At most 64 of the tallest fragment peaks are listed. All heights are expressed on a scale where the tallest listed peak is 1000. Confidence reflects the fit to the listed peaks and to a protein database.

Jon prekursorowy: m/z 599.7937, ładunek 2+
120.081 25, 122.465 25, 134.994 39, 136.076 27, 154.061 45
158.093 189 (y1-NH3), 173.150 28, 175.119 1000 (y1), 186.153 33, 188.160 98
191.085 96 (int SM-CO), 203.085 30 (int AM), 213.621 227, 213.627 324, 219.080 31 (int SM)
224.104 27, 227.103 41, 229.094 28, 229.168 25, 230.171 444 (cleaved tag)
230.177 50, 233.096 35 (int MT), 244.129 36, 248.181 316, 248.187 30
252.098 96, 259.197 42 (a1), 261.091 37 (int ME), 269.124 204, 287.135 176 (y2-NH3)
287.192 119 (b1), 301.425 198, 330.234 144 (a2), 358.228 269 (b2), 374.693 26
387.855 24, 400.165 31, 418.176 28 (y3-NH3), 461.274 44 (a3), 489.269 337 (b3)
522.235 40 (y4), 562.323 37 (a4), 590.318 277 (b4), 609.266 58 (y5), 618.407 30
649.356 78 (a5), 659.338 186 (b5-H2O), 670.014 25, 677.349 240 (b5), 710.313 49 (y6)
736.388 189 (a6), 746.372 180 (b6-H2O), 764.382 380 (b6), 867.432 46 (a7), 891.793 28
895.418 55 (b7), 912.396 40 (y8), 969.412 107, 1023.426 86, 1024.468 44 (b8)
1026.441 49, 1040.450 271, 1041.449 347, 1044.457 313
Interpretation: (tmt)-GAMTSSMER
Estimated confidence: 99%
Molecular formula: C44[13C]4H84N13[15N]O17S2
Monoisotopic mass: 1197.5685 Da
Mass error: +3.6 ppm
Bonds covered: 8 of 8
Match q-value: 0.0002
From protein: Myelin expression factor 2 (Myef2, Q8C854)
Protein's organism: Mus musculus
Observed mass: 1197.573 Da

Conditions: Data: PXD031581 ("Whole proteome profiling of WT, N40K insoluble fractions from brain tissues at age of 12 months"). organism=Mus musculus. Recorded for this sample: run type: fraction series; material: hippocampus; time: 12 months of age; extract: RIPA-insoluble fraction (8 M urea, 2% SDS); tmt mix: wild type and N40K transgenic; fraction: 35. Digestion enzyme: trypsin. Peptides were fragmented with HCD and the spectra were recorded on Q Exactive HF.